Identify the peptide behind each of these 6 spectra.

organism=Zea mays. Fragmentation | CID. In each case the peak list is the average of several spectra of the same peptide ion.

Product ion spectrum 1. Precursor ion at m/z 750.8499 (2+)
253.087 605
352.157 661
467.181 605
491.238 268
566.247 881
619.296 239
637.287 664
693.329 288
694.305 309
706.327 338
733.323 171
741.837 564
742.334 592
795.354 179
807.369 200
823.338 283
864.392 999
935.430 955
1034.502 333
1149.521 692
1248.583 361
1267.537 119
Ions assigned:
y5: 491.238
y6 +Q: 619.296
y7 +S: 706.327
y8 +T: 807.369
y9 +G: 864.392
y10 +A: 935.430
y11 +V: 1034.502
y12 +D: 1149.521
y13 +V: 1248.583
y14^2 +H: 693.329
b2 +DH: 253.087
b3 +V: 352.157
b4 +D: 467.181
b5 +V: 566.247
b6 +A: 637.287
b7 +G: 694.305
b8 +T: 795.354
b13: 1267.537
p-18^2: 741.837
p-18^2 isotope: 742.334
Possible identities:
1. DHVDVAGTSQGAESK (0.99)
Formula: C60H97N19O26
Theoretical neutral mass: 1499.6852 Da
Explained intensity: 96%
Residues the ladder does not order: G11-E13, S14-K15

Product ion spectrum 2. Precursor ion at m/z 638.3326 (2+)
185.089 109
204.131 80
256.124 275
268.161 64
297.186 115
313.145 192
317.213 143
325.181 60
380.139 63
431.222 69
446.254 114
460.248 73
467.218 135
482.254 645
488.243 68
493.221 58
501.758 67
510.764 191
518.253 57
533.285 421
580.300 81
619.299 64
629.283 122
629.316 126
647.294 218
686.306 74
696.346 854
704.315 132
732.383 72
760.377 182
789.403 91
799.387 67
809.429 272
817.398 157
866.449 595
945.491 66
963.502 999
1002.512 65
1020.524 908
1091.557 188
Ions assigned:
y2 +GK: 204.131
y3 +I: 317.213
y4 +E: 446.254
y5 +S: 533.285
y6 +Y: 696.346
y7 +L: 809.429
y8 +G: 866.449
y9 +P: 963.502
y9^2: 482.254
y10 +G: 1020.524
y10^2: 510.764
y11 +A: 1091.557
b2 +[Acetyl]-AA: 185.089
b3 +A: 256.124
b4 +G: 313.145
b6 +PG: 467.218
b7 +L: 580.300
y9-18: 945.491
y10-18: 1002.512
y10-18^2: 501.758
p-18^2: 629.316
PGL internal: 268.161
GPGL internal: 325.181
YSE internal: 380.139
PGLY internal: 431.222
LYSE internal: 493.221
PGLYS internal: 518.253
PGLYSE internal: 647.294
Possible identities:
1. [Acetyl]-AAAGPGLYSEIGK (0.99)
Formula: C57H90N14O19
Theoretical neutral mass: 1274.6507 Da
Explained intensity: 85%
Residues the ladder does not order: A1-A2, G12-K13

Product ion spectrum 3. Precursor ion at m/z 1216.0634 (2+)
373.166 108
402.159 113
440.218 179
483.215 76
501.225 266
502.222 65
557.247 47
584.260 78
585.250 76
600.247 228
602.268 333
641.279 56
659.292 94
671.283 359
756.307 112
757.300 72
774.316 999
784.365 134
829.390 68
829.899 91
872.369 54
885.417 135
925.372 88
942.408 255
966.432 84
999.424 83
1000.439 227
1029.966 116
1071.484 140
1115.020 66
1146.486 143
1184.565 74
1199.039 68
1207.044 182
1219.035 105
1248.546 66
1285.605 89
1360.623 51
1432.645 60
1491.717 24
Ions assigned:
y5: 440.218
y6 +C[Carbamidomethyl]: 600.247
y7 +A: 671.283
y8 +L: 784.365
y9 +T: 885.417
y10 +D: 1000.439
y11 +A: 1071.484
y12 +L: 1184.565
y13 +T: 1285.605
y17^2: 829.390
y21^2: 1029.966
y23^2 +GL: 1115.020
b4: 373.166
b5 +Q: 501.225
b6 +T: 602.268
b7 +G: 659.292
b8 +D: 774.316
b10 +PA: 942.408
b11 +G: 999.424
b12 +F: 1146.486
b14 +TL: 1360.623
b5-18: 483.215
b6-18: 584.260
b6-17: 585.250
b7-18: 641.279
b8-18: 756.307
b8-17: 757.300
b10-17: 925.372
p-18^2: 1207.044
QTGD internal: 402.159
b5 isotope: 502.222
y17^2 isotope: 829.899
Possible identities:
1. DSGLQTGDPAGFTLADTLAC[Carbamidomethyl]GAVGH (0.99)
Formula: C102H159N29O38S
Theoretical neutral mass: 2430.1122 Da
Explained intensity: 91%
Residues the ladder does not order: D1-S2, G3-L4, P9-A10, G21-H25

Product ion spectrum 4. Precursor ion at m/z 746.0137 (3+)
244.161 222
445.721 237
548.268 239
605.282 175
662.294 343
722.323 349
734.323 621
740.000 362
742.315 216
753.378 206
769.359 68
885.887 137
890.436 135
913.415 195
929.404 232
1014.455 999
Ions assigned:
y2 +PK: 244.161
y7: 769.359
y9 +GS: 913.415
y14^2: 742.315
y17^2 +SSL: 885.887
y18^2 +S: 929.404
y20^2 +GL: 1014.455
y21^3 +H: 722.323
b8: 753.378
b9 +H: 890.436
b9^2: 445.721
b13^2: 662.294
b15^2 +GS: 734.323
p-18^3: 740.000
Possible identities:
1. AHGLSSSLHGFNDGSSSYSTPK (0.90)
Formula: C95H142N28O35
Theoretical neutral mass: 2235.0192 Da
Explained intensity: 91%
Residues the ladder does not order: G3-L4, S6-L8, G10-D13, G14-S15, S16-T20, P21-K22

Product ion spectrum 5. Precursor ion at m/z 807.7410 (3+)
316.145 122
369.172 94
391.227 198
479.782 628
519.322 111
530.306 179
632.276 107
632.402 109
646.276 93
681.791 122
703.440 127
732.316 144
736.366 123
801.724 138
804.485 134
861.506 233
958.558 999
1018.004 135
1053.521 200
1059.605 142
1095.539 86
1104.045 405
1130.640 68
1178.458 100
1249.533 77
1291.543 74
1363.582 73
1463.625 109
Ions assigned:
y3 +PFK: 391.227
y4 +K: 519.322
y5 +L: 632.402
y6 +A: 703.440
y7 +T: 804.485
y8 +G: 861.506
y9 +P: 958.558
y9^2: 479.782
y10 +T: 1059.605
y10^2: 530.306
y11 +A: 1130.640
y19^2: 1018.004
y20^2 +A: 1053.521
y21^2 +T: 1104.045
y21^3: 736.366
b3 +DVT: 316.145
b11: 1178.458
b12 +L: 1291.543
b12^2: 646.276
b13^2 +A: 681.791
b14 +T: 1463.625
b14^2: 732.316
y21-17^2: 1095.539
b4-18: 369.172
p-18^3: 801.724
Possible identities:
1. DVTADDFHYGGLATPGTALKPFK (0.99)
Formula: C111H165N27O34
Theoretical neutral mass: 2420.2012 Da
Explained intensity: 95%
Residues the ladder does not order: D1-V2, D5-G11, P21-K23

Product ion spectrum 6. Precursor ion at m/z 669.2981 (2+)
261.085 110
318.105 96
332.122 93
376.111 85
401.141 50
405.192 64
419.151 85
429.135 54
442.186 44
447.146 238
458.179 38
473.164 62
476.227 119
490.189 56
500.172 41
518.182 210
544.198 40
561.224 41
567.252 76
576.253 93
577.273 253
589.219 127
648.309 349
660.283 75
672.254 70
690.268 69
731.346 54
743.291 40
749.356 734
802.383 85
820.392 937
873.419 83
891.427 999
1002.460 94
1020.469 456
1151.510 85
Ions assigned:
y3 +EEK: 405.192
y4 +A: 476.227
y5 +T: 577.273
y6 +A: 648.309
y7 +T: 749.356
y8 +A: 820.392
y9 +A: 891.427
y10 +E: 1020.469
y11 +M: 1151.510
y11^2: 576.253
b3 +ADM: 318.105
b4 +E: 447.146
b5 +A: 518.182
b6 +A: 589.219
b7 +T: 690.268
y7-18: 731.346
y8-18: 802.383
y9-18: 873.419
y10-18: 1002.460
y11-18^2: 567.252
b4-18: 429.135
b5-18: 500.172
b7-18: 672.254
b8-18: 743.291
a4: 419.151
a5: 490.189
a6: 561.224
p-18^2: 660.283
ME internal: 261.085
MEA internal: 332.122
DME internal: 376.111
Possible identities:
1. ADMEAATATAEEK (0.99)
Formula: C53H88N14O24S
Theoretical neutral mass: 1336.5817 Da
Explained intensity: 96%
Residues the ladder does not order: A1-D2, E11-K13